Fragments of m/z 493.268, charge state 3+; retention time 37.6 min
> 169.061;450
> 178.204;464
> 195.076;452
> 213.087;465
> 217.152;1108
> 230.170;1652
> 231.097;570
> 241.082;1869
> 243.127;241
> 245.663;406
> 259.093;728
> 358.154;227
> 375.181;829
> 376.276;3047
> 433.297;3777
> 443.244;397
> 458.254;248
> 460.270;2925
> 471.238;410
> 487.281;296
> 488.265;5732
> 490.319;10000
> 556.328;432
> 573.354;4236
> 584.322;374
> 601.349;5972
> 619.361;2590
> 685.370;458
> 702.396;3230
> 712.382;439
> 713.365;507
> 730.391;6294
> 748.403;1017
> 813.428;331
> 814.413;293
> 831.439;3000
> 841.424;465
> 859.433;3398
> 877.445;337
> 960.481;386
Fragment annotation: y1 376.276, y2 433.297, y2++ 217.152, y3 490.319, y3++ 245.663, y4 619.361, y5 748.403, y6 877.445, b3 375.181, b4 488.265, b5 601.349, b6 730.391, b7 859.433, b3-NH3 358.154, b4-NH3 471.238, b5-NH3 584.322, b6-H2O 712.382, b6-NH3 713.365, b7-H2O 841.424, a4 460.270, a5 573.354, a6 702.396, a7 831.439, internal EE-CO 231.097, internal EE-H2O 241.082, internal EE 259.093, tag ion 230.170
Potential peptides:
  RMSLIEEEGGK[TMT6plex] (confidence 99%)
Formula: C59[13C]4H109N16[15N]O21S
Calculated mass: 1476.7809 Da
Bond coverage: 8 of 10
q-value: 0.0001
Measured neutral mass: 1476.782 Da
Residues the ladder does not order: R1-S3

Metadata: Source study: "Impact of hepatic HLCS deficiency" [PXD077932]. Sampled organism(s): Mus musculus. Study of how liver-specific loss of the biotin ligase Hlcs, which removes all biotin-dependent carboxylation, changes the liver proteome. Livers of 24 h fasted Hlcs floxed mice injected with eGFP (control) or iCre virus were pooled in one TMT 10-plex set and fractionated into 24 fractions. The sample: run type: fraction series; material: liver; genotype: Hlcs floxed; time: 24 h fasted; tmt mix: eGFP-injected control and iCre-injected Hlcs liver knockout; fraction: 11. Proteins were subjected to digestion with trypsin. MS2 spectra: HCD, acquired on Orbitrap Fusion Lumos.